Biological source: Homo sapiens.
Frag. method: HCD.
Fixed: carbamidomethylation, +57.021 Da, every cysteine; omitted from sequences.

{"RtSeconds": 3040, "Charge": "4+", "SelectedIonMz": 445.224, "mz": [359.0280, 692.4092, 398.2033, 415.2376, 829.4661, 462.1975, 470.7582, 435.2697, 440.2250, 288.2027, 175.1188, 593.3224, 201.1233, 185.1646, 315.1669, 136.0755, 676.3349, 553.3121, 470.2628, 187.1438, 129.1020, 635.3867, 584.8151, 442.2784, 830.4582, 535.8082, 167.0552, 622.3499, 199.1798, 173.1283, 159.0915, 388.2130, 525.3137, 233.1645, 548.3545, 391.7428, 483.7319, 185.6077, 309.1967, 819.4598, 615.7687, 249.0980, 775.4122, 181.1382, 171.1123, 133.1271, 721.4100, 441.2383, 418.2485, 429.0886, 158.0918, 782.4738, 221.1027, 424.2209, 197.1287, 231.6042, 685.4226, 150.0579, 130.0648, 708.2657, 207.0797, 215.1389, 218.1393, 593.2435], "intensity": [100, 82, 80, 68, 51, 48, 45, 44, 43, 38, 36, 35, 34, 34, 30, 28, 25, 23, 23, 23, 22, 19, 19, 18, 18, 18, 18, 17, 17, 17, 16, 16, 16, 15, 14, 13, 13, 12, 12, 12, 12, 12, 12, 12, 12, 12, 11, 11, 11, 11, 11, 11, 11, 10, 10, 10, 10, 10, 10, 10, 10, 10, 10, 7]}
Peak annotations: y1 +R = 175.1188, y2 +L = 288.2027, y3 +F = 435.2697, y3(2+) = 218.1393, y4 +L = 548.3545, y5 +S = 635.3867, y6 +G = 692.4092, y7 +H = 829.4661, y7(2+) = 415.2376, y9(2+) +LQ = 535.8082, y10(2+) +D = 593.3224, b3 +KGE = 315.1669, b4 +M[Oxidation] = 462.1975, b4(2+) = 231.6042, b5 +M = 593.2435, b6 +D = 708.2657, b11(2+) = 615.7687, y1-NH3 = 158.0918, y3-NH3 = 418.2485, y8-H2O(2+) = 470.2628, y8-NH3(2+) = 470.7582, b4-CH4SO = 398.2033, internal SL-CO = 173.1283, internal SL = 201.1233
Peptide candidates: {"KGEM[Oxidation]MDLQHGSLFLR": "probable, 90%", "KGEMM[Oxidation]DLQHGSLFLR": "outside chance, 10%"}
Positional isomers that this scan does not fully resolve.
Mods: oxidation on M4
Calculated mass: 1776.8651 Da
Matched intensity: 51%
Backbone bonds with an ion: 11 of 14
From protein: L-lactate dehydrogenase A chain (LDHA, P00338)
Location: 59-73
Precursor neutral mass: 1776.867 Da
Residues the ladder does not order: K1-E3, L7-Q8